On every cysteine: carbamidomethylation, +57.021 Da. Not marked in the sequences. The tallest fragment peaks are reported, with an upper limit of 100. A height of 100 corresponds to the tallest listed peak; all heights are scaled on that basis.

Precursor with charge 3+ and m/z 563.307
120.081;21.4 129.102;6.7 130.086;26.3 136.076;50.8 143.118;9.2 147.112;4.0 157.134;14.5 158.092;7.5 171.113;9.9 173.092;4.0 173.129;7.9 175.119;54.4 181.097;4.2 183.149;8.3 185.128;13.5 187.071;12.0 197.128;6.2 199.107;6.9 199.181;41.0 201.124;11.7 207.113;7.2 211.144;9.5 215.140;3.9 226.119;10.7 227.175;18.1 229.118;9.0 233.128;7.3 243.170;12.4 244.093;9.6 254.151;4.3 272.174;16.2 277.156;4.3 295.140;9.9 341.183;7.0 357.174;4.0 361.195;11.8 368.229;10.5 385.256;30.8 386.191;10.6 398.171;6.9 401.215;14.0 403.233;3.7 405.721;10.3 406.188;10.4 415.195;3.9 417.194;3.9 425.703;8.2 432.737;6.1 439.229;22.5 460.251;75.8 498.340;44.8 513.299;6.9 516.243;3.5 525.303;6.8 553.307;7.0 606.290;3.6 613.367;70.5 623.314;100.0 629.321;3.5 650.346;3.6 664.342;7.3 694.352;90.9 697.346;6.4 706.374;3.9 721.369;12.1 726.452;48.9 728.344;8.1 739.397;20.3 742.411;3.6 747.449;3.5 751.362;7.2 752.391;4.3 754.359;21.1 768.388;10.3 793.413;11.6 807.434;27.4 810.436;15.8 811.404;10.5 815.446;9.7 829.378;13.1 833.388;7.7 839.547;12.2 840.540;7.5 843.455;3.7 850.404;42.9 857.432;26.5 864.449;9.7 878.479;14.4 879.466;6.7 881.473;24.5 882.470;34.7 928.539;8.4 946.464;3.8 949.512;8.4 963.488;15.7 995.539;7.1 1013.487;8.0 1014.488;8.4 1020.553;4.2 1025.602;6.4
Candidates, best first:
1. IINEPTAAALAYGLDR | 99%
Chemical formula: C75H122N20O24
Monoisotopic mass: 1686.8941 Da
Backbone bonds with an ion: 10 of 15
Order not fixed by the main ion series: N3-T6, L14-D15
Marked peaks:
136.076,imm(Y)
158.092,y1-NH3
175.119,y1
199.181,a2
227.175,b2
341.183,internal PTAA
357.174,internal INE
403.233,y3
460.251,y4
525.303,internal PTAAAL
606.290,y5-NH3
623.314,y5
650.346,b6-H2O
694.352,y6
739.397,b7
793.413,b8-NH3
807.434,y7
810.436,b8
864.449,b9-NH3
878.479,y8
881.473,b9
949.512,y9
1020.553,y10

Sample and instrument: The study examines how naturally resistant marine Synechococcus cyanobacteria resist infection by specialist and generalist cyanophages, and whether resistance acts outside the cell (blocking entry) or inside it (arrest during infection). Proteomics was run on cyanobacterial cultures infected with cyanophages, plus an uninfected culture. Proteins extracted in 2% SDC with sonication, reduced, alkylated and digested twice with trypsin, desalted on C18 tips; label-free reverse-phase nanoLC (180 min gradient) on a Q Exactive Plus, positive mode, top-10 HCD. Experimental condition: organism: Synechococcus; treatment: cyanophage infection. The digestion used trypsin. Acquired with HCD fragmentation.